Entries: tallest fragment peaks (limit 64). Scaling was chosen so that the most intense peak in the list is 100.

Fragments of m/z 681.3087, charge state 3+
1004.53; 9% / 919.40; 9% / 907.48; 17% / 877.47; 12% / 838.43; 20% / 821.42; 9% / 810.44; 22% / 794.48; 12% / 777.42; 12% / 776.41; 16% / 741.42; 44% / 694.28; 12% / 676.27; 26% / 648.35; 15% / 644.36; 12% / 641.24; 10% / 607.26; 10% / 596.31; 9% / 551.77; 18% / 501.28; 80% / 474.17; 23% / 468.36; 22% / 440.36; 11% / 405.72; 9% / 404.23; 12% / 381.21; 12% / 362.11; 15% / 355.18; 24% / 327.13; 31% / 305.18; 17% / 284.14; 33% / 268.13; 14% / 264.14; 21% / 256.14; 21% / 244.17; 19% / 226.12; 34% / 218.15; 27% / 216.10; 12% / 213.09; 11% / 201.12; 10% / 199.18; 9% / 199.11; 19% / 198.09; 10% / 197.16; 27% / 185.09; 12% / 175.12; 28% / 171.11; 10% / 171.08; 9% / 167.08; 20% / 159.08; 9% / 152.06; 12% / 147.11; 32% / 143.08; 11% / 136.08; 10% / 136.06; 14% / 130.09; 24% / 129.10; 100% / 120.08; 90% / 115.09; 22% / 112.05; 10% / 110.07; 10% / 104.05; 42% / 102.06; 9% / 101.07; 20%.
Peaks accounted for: y1 +K 147.11 | y2 +A 218.15 | y3 +W 404.23 | y4 +P 501.28 | y5 +F 648.35 | y7 +GA 776.41 | b2 +TP 199.11 | b5 +S[+79.9663]IQ 607.26 | b6 +S 694.28 | b8 +PQ 919.40 | y1-18 129.10 | y1-17 130.09 | y2-17 201.12 | b3-98 268.13 | b4-98 381.21 | b6-98 596.31 | b6-18 676.27 | b8-98 821.42 | a2 171.11 | int. PWA 355.18 | immonium Q 101.07 | immonium M 104.05 | immonium F 120.08
Likeliest peptide: TPS[+79.9663]IQSPQMDTGAFPWAK
Estimated confidence: 60%
Alternatives: TPSIQS[+79.9663]PQMDTGAFPWAK [30%]; T[+79.9663]PSIQSPQMDTGAFPWAK [5%]
Taxon: Neurospora crassa; Measured neutral mass: 2040.904 Da

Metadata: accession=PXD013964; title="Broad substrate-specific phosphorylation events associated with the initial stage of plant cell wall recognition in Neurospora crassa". Origin (species): Neurospora crassa. Proteins were subjected to digestion with trypsin. MS used: Q Exactive.